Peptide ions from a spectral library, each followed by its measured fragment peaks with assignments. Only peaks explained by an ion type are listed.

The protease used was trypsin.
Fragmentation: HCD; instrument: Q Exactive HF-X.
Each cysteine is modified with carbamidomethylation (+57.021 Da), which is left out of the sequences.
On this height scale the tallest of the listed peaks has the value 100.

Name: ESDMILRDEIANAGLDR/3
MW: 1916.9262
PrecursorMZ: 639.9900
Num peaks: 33
102.057 28 a1
104.055 12 imm. M
158.094 12 y1-NH3
175.121 52 y1
186.090 21 internal-AN
189.089 19 a2
199.074 16 b2-H2O
217.084 11 b2
314.102 25 b3-H2O
332.113 23 b3
401.184 11 internal-RDE
445.144 29 b4-H2O
460.257 90 y4
514.268 32 y5-NH3
531.297 64 y5
558.228 20 b5-H2O
615.324 28 y11^2
628.312 18 y6-NH3
645.340 96 y6
663.354 20 y12-NH3^2
671.866 79 y12^2
699.352 23 y7-NH3
716.378 100 y7
719.896 12 y13-NH3^2
728.410 55 y13^2
829.465 16 y8
851.444 50 y15^2
894.960 19 y16^2
942.449 12 b8-H2O
1071.490 76 b9-H2O
1089.504 36 b9
1184.576 18 b10-H2O
1255.616 11 b11-H2O
Confidence: 99%

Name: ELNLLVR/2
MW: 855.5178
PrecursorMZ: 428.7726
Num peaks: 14
102.057 9 a1
158.095 9 y1-NH3
175.121 89 y1
215.142 73 a2
225.126 30 b2-H2O
243.137 11 b2
257.165 6 y2-NH3
274.191 77 y2
339.171 71 b3-H2O
387.277 100 y3
452.255 11 b4-H2O
500.363 43 y4
597.382 17 y5-NH3
614.407 95 y5
Confidence: 99%

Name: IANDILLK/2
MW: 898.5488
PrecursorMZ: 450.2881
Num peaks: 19
129.104 30 y1-H2O
130.088 29 y1-NH3
147.115 59 y1
157.136 66 a2
185.131 39 b2
242.189 8 y2-H2O
260.200 48 y2
301.119 11 internal-AND
342.208 7 internal-DIL
343.166 31 internal-NDI
373.285 22 y3
414.204 18 b4
456.252 22 internal-NDIL
486.373 15 y4
510.261 7 b5-NH3
527.289 16 b5
640.375 7 b6
715.444 68 y6
786.483 100 y7
Confidence: 99%

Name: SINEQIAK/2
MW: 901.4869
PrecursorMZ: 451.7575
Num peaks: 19
101.073 3 imm. Q
129.104 3 y1-H2O
130.088 3 y1-NH3
147.115 5 y1
173.131 100 a2
201.126 10 b2
218.153 6 y2
244.096 3 internal-NE
258.112 1 internal-EQ
331.238 5 y3
372.156 14 internal-NEQ
441.288 1 y4-H2O
442.274 2 y4-NH3
459.297 4 y4
485.243 6 internal-INEQ
570.330 1 y5-H2O
588.344 5 y5
685.360 6 b6
702.387 45 y6
Confidence: 99%

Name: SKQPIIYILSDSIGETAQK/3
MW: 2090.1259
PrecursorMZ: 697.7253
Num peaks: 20
129.104 17 y1-H2O
130.088 7 y1-NH3
136.078 27 imm. Y
147.115 15 y1
216.137 9 b2
258.148 10 y2-NH3
344.197 8 b3
415.750 9 b7^2
447.263 13 y4
576.309 7 y5
633.328 56 y6
667.423 15 b6
746.413 13 y7
830.489 22 b7
833.447 14 y8
943.578 18 b8
948.480 17 y9
1017.498 6 y10-H2O
1035.519 100 y10
1148.597 15 y11
Confidence: 99%